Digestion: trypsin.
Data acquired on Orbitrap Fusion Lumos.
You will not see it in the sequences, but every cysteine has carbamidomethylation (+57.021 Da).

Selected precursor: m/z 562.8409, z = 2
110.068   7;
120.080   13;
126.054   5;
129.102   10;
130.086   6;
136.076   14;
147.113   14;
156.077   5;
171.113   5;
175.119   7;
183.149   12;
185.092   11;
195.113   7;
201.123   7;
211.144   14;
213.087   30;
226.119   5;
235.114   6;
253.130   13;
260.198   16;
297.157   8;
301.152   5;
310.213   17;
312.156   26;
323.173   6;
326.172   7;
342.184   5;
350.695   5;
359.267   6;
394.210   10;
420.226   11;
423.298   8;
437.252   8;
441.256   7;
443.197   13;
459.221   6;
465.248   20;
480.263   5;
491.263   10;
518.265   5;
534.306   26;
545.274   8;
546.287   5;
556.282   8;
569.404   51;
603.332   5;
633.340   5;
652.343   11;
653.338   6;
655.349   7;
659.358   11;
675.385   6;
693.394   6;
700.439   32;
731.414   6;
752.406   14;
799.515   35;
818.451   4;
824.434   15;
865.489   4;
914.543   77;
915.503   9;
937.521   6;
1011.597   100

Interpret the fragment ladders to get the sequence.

Neutral mass 1123.667 Da (precursor m/z 562.8409, 2+).

Series: y; read from: C-terminus; start: water plus a proton (19.018):
y1 147.113: +128.095 = K
y2 260.198: +113.085 = L/I
y3 359.267: +99.069 = V
y5 569.404: +210.137 = a mass that would fit L/I + P
y6 700.439: +131.035 = M
y7 799.515: +99.076 = V
y8 914.543: +115.028 = D
y9 1011.597: +97.054 = P
Whole peptide (MH+) minus the last y ion: 113.08 = L/I

From the N-terminus, the b series, with one proton (1.007) as its origin:
b2 211.144: +210.137 = a mass that would fit L/I + P
b3 326.172: +115.028 = D
b5 556.282: +230.110 = a mass that would fit E + T, or M + V
b6 653.338: +97.056 = P
b8 865.489: +212.151 = a mass that would fit L/I + V
Difference between MH+ less water and the last b ion: 241.17 = a mass that would fit K + L/I

Joining the ladders at b 653.338 and y 359.267: 113.08 = L/I

The matched peptide is LPDVMPLVIK, calculated mass 1123.668 Da. The masses do not tell L from I, so that choice is not read from the ladders.

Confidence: 99%
Fragment ions:
129.102 y1-18
130.086 y1-17
147.113 y1
183.149 a2
185.092 PD-28 internal
211.144 b2
213.087 PD internal
260.198 y2
310.213 PLV internal
312.156 PDV internal
326.172 b3
342.184 MPL internal
359.267 y3
423.298 PLVI internal
441.256 VMPL internal
443.197 PDVM internal
556.282 b5
569.404 y5
653.338 b6
700.439 y6
799.515 y7
865.489 b8
914.543 y8
1011.597 y9